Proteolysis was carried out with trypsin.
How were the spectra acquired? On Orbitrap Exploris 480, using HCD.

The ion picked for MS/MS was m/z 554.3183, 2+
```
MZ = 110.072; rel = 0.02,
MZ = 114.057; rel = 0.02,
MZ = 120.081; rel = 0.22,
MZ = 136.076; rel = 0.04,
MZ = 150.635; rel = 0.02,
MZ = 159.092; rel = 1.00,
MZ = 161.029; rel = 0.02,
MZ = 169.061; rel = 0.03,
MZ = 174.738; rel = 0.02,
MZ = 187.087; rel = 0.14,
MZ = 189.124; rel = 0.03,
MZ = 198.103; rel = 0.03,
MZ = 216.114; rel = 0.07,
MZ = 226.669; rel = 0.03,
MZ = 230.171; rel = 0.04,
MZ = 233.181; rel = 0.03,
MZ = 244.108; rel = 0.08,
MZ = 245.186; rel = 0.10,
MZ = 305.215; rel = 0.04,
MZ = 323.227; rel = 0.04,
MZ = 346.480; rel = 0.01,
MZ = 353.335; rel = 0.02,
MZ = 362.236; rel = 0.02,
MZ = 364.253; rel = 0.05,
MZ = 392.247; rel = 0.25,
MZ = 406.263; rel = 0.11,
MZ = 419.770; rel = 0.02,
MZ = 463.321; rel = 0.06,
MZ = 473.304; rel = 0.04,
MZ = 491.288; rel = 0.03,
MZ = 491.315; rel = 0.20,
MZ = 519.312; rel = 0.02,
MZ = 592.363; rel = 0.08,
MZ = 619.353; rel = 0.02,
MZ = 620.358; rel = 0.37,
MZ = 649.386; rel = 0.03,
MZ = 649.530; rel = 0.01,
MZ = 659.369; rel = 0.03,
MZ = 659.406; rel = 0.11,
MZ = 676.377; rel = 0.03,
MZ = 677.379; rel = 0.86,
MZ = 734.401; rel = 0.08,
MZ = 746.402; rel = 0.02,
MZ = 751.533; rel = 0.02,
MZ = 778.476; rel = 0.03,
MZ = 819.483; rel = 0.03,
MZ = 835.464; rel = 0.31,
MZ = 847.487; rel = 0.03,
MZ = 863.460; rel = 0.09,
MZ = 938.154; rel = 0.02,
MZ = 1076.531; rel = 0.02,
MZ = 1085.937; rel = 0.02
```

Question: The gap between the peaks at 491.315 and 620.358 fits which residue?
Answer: Spacing 129.043 -> glutamate (E), residue mass 129.043.

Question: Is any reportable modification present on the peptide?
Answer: Yes, it has a TMTpro tag on the N-terminus.

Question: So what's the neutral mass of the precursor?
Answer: Result 1106.622 Da; calc: (m/z − 1.00728) × 2.

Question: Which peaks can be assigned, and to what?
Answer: 159.092: immonium W, 216.114: GW-CO internal, 244.108: GW internal, 245.186: y2, 305.215: intact tag, 364.253: a1, 392.247: b1, 463.321: a2, 473.304: b2-H2O, 491.315: b2, 592.363: a3, 620.358: b3, 649.386: a4, 659.369: b4-H2O, 677.379: b4, 835.464: a5, 863.460: b5

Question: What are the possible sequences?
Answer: [TMTpro]-SVEGWIL - 0.90

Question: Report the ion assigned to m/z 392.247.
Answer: At m/z 392.247: b1, corresponding to the first residue (S), charge 1+.

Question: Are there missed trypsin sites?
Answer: None were missed.

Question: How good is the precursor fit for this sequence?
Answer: Theoretical m/z 554.3221; mass error -6.9 ppm.